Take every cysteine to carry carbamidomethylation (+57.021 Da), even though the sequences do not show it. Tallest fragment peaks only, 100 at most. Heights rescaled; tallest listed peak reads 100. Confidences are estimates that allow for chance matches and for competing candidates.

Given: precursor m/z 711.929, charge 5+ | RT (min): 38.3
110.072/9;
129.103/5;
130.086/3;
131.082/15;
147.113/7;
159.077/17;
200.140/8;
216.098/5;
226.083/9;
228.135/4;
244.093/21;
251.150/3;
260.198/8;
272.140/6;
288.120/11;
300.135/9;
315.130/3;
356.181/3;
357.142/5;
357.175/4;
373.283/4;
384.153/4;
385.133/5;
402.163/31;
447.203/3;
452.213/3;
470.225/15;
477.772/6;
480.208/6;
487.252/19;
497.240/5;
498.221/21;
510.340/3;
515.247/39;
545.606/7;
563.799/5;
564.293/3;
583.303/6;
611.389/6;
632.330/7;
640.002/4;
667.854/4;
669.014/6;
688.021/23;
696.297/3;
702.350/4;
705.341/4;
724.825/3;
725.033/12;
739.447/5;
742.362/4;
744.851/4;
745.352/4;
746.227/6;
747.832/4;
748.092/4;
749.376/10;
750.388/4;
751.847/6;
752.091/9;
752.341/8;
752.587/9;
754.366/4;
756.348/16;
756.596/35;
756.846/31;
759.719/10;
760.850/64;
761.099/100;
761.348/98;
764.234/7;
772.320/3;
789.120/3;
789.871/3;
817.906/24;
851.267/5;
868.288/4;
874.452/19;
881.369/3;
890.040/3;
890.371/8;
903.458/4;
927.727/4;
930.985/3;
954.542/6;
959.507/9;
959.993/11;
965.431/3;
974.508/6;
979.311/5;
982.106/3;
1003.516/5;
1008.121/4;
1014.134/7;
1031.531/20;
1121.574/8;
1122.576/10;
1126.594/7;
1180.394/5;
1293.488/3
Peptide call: (carb)-ENIPGCSSSGSCSQGSGILHYAHGDSQQTHLLK (very strong)
Modified residues: carbamylation on the N-terminus; Intensity explained: 23%; From protein: Cryptochrome-1 (CRY1, Q16526); Protein positions: 519-551; Measured neutral mass: 3554.609 Da; Residues whose order the peaks leave open: E1-P4, G5-C12, S13-Q14, G24-D25, S26-Q27
Fragment matches: {"H immonium": 110.072, "y1-18": 129.103, "y1-17": 130.086, "y1": 147.113, "y2": 260.198, "y3": 373.283, "y8^2": 477.772, "b4-17": 480.208, "b4": 497.240, "y4": 510.340, "y14^3": 545.606, "y10^2": 563.799, "y15^3": 583.303, "y5": 611.389, "y11^2": 632.330, "y17^3": 640.002, "y12^2": 667.854, "y18^3": 669.014, "y19^3": 688.021, "y6": 739.447, "y13^2": 749.376, "y21^3": 759.719, "y14^2": 817.906, "y15^2": 874.452, "y16^2": 930.985, "y8": 954.542, "y17^2": 959.507, "y19^2": 1031.531, "y10": 1126.594}

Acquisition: Species sampled: Homo sapiens. Fragment ions were generated by HCD.